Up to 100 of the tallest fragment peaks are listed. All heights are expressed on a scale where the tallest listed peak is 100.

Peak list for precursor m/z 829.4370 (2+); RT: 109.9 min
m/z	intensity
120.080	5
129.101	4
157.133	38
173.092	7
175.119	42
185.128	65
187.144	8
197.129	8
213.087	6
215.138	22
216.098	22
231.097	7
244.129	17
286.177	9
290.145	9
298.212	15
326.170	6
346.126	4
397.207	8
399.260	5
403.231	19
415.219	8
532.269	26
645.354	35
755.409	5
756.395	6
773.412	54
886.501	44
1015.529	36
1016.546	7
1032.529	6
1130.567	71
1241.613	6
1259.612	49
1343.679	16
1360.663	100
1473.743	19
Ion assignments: 175.119 is y1 | 290.145 is y2 | 403.231 is y3 | 532.269 is y4 | 645.354 is y5 | 773.412 is y6 | 886.501 is y7 | 1015.529 is y8 | 1130.567 is y9 | 1259.612 is y10 | 1360.663 is y11 | 1473.743 is y12 | 185.128 is b2 | 298.212 is b3 | 399.260 is b4 | 755.409 is y6-H2O | 756.395 is y6-NH3 | 1241.613 is y10-H2O | 157.133 is a2 | 187.144 is IT-CO internal | 197.129 is IT-H2O internal | 213.087 is TE-H2O internal | 215.138 is IT internal | 231.097 is TE internal | 286.177 is AIT internal | 346.126 is TED internal | 415.219 is AITE internal
Match: LAITEDEIQLELDR
Estimated confidence: almost certain
Modifications: none; Calculated mass: 1656.8570 Da; Intensity explained: 88%

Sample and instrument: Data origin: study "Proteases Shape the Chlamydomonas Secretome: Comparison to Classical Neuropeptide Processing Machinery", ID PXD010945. The sample material stems from Chlamydomonas reinhardtii. Sample details: material: soluble secretome of mating gametes; extract: SDS-PAGE gel slice, tryptic digest. Digestion was done with trypsin. Acquisition was done on Orbitrap Fusion.